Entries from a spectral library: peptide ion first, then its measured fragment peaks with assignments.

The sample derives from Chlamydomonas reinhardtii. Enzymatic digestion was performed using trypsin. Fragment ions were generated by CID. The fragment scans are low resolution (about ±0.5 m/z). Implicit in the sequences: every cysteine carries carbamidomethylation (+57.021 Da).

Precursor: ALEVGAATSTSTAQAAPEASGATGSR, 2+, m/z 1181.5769
mz=1821.89 int=4 <y20> | mz=1750.79 int=7 <y19> | mz=1727.89 int=4 <b19> | mz=1649.79 int=9 <y18> | mz=1563.80 int=3 <y17+i> | mz=1562.79 int=7 <y17> | mz=1462.66 int=4 <y16+i> | mz=1461.71 int=11 <y16> | mz=1442.44 int=7 | mz=1441.72 int=14 |
mz=1431.73 int=13 <b16+i> | mz=1430.72 int=37 <b16> | mz=1413.75 int=10 | mz=1412.69 int=23 <b16-H2O> | mz=1395.80 int=6 | mz=1394.71 int=11 | mz=1385.75 int=4 | mz=1374.72 int=7 <y15> | mz=1361.97 int=7 | mz=1360.72 int=5 <b15+i> |
mz=1359.71 int=18 <b15> | mz=1342.60 int=3 | mz=1341.77 int=9 <b15-H2O> | mz=1323.67 int=4 | mz=1288.69 int=9 <b14> | mz=1274.64 int=5 <y14+i> | mz=1273.62 int=11 <y14> | mz=1270.72 int=3 <b14-H2O> | mz=1203.59 int=4 <y13+i> | mz=1202.62 int=16 <y13> |
mz=1185.63 int=4 <y13-NH3> | mz=1164.49 int=7 | mz=1163.68 int=17 | mz=1162.75 int=5 | mz=1160.57 int=4 <b13> | mz=1154.61 int=3 | mz=1153.52 int=4 | mz=1142.70 int=8 <b13-H2O> | mz=1137.67 int=4 | mz=1136.82 int=3 |
mz=1131.96 int=4 | mz=1129.02 int=4 | mz=1128.28 int=6 | mz=1124.63 int=7 | mz=1117.73 int=5 | mz=1089.70 int=3 | mz=1083.48 int=4 | mz=1082.51 int=3 | mz=1081.64 int=23 | mz=1075.54 int=7 <y12+i> |
mz=1074.55 int=23 <y12> | mz=1071.62 int=3 <b12-H2O> | mz=1066.55 int=33 | mz=1004.51 int=8 <y11+i> | mz=1003.51 int=39 <y11> | mz=933.43 int=22 <y10+i> | mz=932.44 int=100 <y10> | mz=914.52 int=4 <y10-H2O> | mz=868.54 int=3 | mz=867.56 int=6 |
mz=817.49 int=4 <y9-H2O> | mz=706.37 int=5 <y8> | mz=635.28 int=4 <y7> | mz=548.25 int=3 <y6>
P(correct): 0.99

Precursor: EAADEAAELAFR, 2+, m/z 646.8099
mz=1092.56 int=12 <y10> | mz=1021.49 int=12 <y9> | mz=972.41 int=7 <b10+i> | mz=971.42 int=15 <b10> | mz=953.43 int=12 | mz=907.42 int=7 <y8+i> | mz=906.43 int=14 <y8> | mz=900.43 int=12 <b9> | mz=882.41 int=13 <b9-H2O> | mz=833.54 int=6 |
mz=832.75 int=11 | mz=787.37 int=8 <b8> | mz=781.80 int=15 | mz=778.43 int=14 <y7+i> | mz=777.44 int=47 <y7> | mz=770.45 int=12 | mz=769.32 int=19 <b8-H2O> | mz=750.65 int=53 | mz=736.30 int=17 | mz=708.02 int=100 |
mz=706.53 int=51 <y6> | mz=703.66 int=9 | mz=679.88 int=48 | mz=637.97 int=7 <parent-H2O²⁺> | mz=636.43 int=11 <y5+i> | mz=635.48 int=48 <y5> | mz=630.62 int=9 | mz=629.43 int=64 | mz=628.40 int=20 | mz=623.50 int=16 |
mz=622.44 int=7 | mz=620.14 int=10 | mz=617.50 int=10 | mz=616.68 int=14 | mz=611.47 int=13 | mz=600.86 int=14 | mz=589.60 int=10 | mz=588.72 int=11 | mz=587.43 int=10 <b6> | mz=570.46 int=6 <b6-H2O+i> |
mz=569.40 int=32 <b6-H2O> | mz=551.40 int=9 | mz=547.07 int=7 <y10²⁺> | mz=519.50 int=14 | mz=516.39 int=7 <b5> | mz=507.57 int=9 <y4+i> | mz=506.48 int=33 <y4> | mz=501.40 int=44 | mz=498.37 int=19 <b5-H2O> | mz=483.49 int=10 |
mz=461.52 int=54 | mz=443.54 int=16 | mz=441.27 int=8 | mz=430.43 int=42 | mz=412.44 int=18 | mz=394.51 int=7 <y3+i> | mz=393.49 int=33 <y3> | mz=387.45 int=9 <b4> | mz=369.40 int=14 <b4-H2O> | mz=333.46 int=21 |
mz=323.46 int=7 | mz=322.45 int=26 <y2> | mz=316.43 int=8 | mz=315.47 int=12
P(correct): 0.99

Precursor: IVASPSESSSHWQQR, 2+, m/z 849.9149
mz=1329.72 int=7 <y11+i> | mz=1328.64 int=9 <y11> | mz=1109.62 int=7 | mz=1015.49 int=7 <y8> | mz=842.29 int=6 | mz=841.18 int=43 <parent-H2O²⁺> | mz=839.85 int=13 | mz=838.55 int=7 | mz=836.93 int=9 | mz=833.48 int=17 |
mz=832.52 int=100 | mz=831.53 int=70 | mz=830.53 int=14 | mz=829.49 int=6 | mz=828.57 int=13 | mz=827.57 int=11 | mz=824.40 int=7 | mz=823.61 int=8 | mz=822.84 int=22 | mz=821.87 int=13 |
mz=820.64 int=6 | mz=819.80 int=9 | mz=818.98 int=10 | mz=818.09 int=16 | mz=816.98 int=6 | mz=816.06 int=14 | mz=814.49 int=11 | mz=813.65 int=6 | mz=812.84 int=9 | mz=811.69 int=17 |
mz=810.60 int=11 | mz=809.51 int=9 | mz=807.23 int=10 | mz=806.20 int=13 | mz=805.18 int=21 | mz=802.69 int=9 | mz=801.87 int=47 | mz=801.00 int=50 | mz=797.51 int=7 | mz=795.95 int=10 |
mz=794.93 int=6 | mz=793.06 int=64 | mz=792.01 int=21 | mz=790.98 int=13 | mz=788.47 int=8 | mz=787.60 int=23 | mz=786.43 int=6 | mz=784.35 int=12 | mz=783.29 int=9 | mz=779.59 int=12 |
mz=763.58 int=6 | mz=754.80 int=7 | mz=753.96 int=7 | mz=752.83 int=6 | mz=752.10 int=8 | mz=744.44 int=12 | mz=743.72 int=10 | mz=735.63 int=10 | mz=728.41 int=7 | mz=708.48 int=10 <y12²⁺> |
mz=665.08 int=20 <y11²⁺> | mz=652.45 int=10 | mz=651.39 int=8 | mz=617.31 int=8 <y4>
P(correct): 0.99